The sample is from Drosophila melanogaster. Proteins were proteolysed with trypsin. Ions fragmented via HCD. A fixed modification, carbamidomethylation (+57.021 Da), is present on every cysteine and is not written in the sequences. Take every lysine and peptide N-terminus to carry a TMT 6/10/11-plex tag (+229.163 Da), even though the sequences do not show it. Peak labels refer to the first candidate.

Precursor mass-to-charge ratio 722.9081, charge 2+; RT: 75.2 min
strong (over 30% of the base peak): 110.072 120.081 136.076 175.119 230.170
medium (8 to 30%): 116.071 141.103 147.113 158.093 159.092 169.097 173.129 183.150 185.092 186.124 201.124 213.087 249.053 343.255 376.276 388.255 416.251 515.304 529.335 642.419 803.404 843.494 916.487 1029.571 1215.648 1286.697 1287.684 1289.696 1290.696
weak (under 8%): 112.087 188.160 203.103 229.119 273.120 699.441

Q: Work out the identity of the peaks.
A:
* 112.087 = R-NH3 immonium
* 158.093 = y1-NH3
* 159.092 = W immonium
* 175.119 = y1
* 230.170 = cleaved tag
* 273.120 = y2-NH3
* 388.255 = a1
* 416.251 = b1
* 529.335 = b2
* 642.419 = b3
* 699.441 = b4
* 803.404 = y8
* 843.494 = b6
* 916.487 = y9
* 1029.571 = y10

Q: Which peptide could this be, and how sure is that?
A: WLLGSGAQLDR
Assignment confidence: high

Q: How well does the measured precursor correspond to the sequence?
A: theoretical_mz=722.9091; error=-1.4 ppm.